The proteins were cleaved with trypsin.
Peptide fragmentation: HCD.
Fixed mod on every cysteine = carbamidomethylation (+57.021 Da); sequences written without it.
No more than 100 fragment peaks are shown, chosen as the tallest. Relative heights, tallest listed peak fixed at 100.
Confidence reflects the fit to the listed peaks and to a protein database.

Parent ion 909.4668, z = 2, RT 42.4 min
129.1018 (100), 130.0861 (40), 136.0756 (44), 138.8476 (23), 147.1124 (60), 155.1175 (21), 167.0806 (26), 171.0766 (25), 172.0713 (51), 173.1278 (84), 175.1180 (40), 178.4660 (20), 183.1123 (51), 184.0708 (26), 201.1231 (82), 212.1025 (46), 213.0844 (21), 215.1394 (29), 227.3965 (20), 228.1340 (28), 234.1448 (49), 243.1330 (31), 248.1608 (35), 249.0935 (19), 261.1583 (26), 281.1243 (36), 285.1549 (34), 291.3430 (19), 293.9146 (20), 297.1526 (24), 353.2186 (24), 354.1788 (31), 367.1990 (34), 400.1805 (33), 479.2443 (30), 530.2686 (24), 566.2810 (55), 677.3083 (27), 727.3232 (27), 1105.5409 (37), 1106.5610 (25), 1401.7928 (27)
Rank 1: ISINGLDPNSLQSSGSTK - 90%
Mods: none | Calculated monoisotopic mass: 1816.9167 Da | Intensity explained: 44% | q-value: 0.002 | Observed mass: 1816.919 Da
Assignments: 129.1018: y1-18, 130.0861: y1-17, 147.1124: y1, 173.1278: a2, 183.1123: b2-18, 201.1231: b2, 248.1608: y2, 285.1549: int. ING, 400.1805: int. NGLD, 479.2443: y5, 566.2810: y6, 677.3083: y7-17, 1105.5409: y11